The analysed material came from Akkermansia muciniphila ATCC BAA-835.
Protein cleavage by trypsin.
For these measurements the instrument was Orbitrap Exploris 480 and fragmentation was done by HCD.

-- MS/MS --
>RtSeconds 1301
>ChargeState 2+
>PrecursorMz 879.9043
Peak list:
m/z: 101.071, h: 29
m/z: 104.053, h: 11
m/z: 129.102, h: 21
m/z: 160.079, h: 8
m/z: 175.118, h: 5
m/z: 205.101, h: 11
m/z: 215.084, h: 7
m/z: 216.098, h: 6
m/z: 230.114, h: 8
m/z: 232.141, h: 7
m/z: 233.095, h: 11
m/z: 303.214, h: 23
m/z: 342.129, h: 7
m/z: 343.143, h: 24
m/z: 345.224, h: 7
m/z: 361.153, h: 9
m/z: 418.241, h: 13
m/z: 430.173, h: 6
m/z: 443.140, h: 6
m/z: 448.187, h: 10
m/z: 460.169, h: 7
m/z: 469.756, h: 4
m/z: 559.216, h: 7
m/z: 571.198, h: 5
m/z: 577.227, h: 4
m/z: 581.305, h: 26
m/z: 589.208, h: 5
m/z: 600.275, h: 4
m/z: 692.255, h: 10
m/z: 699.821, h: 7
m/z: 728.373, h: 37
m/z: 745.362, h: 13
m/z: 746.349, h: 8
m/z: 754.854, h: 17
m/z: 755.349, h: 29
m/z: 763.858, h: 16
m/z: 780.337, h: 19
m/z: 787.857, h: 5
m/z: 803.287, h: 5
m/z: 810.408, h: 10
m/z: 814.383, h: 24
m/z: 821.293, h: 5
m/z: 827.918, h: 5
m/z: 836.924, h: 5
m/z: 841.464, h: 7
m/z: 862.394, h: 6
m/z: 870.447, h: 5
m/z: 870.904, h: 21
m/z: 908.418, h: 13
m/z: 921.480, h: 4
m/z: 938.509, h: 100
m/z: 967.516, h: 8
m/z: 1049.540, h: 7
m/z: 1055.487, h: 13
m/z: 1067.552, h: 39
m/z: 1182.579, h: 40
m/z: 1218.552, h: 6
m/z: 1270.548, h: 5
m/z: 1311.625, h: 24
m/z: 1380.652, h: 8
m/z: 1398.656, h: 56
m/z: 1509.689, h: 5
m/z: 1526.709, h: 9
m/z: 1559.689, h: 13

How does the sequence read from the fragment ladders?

The precursor ion (m/z 879.9043, charge 2+) has a neutral mass of 1757.794 Da.

Series: y; read from: C-terminus; start: water plus a proton (19.018):
y2 303.214: +284.196 = a gap that fits K + R (order open)
y3 418.241: +115.027 = D
y4 581.305: +163.064 = Y
y5 728.373: +147.068 = F
y6 841.464: +113.091 = L/I
y7 938.509: +97.045 = P
y8 1067.552: +129.043 = E
y9 1182.579: +115.027 = D
y10 1311.625: +129.046 = E
y11 1398.656: +87.031 = S
y12 1526.709: +128.053 = Q
The gap from the last y ion to the whole peptide (MH+) is 232.09, which corresponds to a gap that fits M + T (order open)

b series, read from the N-terminus, beginning at a proton (1.007):
b2 233.095: +232.088 = a gap that fits M + T (order open)
b3 361.153: +128.058 = Q
b4 448.187: +87.034 = S
b5 577.227: +129.040 = E
b6 692.255: +115.028 = D
b7 821.293: +129.038 = E

Combined: <gap 232.088>QSEDEPLFYD<gap 284.196>. These steps give only the mass of each gap. Read L as L or I.

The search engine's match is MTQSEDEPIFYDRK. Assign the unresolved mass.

Gap 232.088 -> MT (232.088)
Gap 284.196 -> RK (284.196)
Whole peptide: calculated 1757.793 Da, measured 1757.794.

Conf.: high
Identified fragments: 938.509 -> y7, 1398.656 -> y11, 1182.579 -> y9, 1067.552 -> y8, 728.373 -> y5, 755.349 -> y12-NH3(2+), 101.071 -> immonium Q, 581.305 -> y4, 343.143 -> b3-H2O, 814.383 -> y13(2+), 1311.625 -> y10, 303.214 -> y2, 129.102 -> y1-H2O, 870.904 -> p-H2O(2+), 754.854 -> y12-H2O(2+), 763.858 -> y12(2+), 418.241 -> y3, 104.053 -> immonium M, 205.101 -> a2, 233.095 -> b2, 448.187 -> b4, 692.255 -> b6, 361.153 -> b3, 1526.709 -> y12, 230.114 -> internal TQ, 1380.652 -> y11-H2O, 841.464 -> y6, 460.169 -> internal QSED, 342.129 -> internal DEP, 1049.540 -> y8-H2O, 559.216 -> b5-H2O, 215.084 -> b2-H2O, 216.098 -> internal QS, 430.173 -> b4-H2O, 821.293 -> b7, 803.287 -> b7-H2O, 1509.689 -> y12-NH3, 921.480 -> y7-NH3, 469.756 -> y7(2+), 577.227 -> b5